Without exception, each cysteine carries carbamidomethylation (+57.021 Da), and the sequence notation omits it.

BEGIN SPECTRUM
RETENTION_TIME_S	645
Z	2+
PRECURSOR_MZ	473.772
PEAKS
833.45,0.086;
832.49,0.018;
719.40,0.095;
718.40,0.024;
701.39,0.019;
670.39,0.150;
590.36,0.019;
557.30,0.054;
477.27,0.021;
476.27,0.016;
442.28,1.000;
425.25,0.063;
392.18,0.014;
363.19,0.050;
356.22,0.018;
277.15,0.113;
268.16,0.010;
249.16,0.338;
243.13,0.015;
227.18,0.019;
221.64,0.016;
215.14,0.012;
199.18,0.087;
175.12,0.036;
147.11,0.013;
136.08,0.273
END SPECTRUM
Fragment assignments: 175.12 (y1 +R), 442.28 (y4 +PGL), 221.64 (y4^2), 557.30 (y5 +D), 670.39 (y6 +L), 833.45 (y7 +Y), 277.15 (b2 +LY), 425.25 (y4-NH3), 249.16 (a2), 268.16 (PGL internal), 392.18 (YLD internal), 136.08 (imm(Y))
Proposed peptide: LYLDPGLR
Confidence: 99%
Modified residues: none
Elemental formula: C44H71N11O12
Calculated monoisotopic mass: 945.5284 Da
Explained intensity: 84%
Bonds covered: 5 of 7
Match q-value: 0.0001

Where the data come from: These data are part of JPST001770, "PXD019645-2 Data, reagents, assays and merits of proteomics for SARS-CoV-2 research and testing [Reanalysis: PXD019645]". Cleavage enzyme: trypsin. Instrument for these spectra: Orbitrap Fusion Lumos.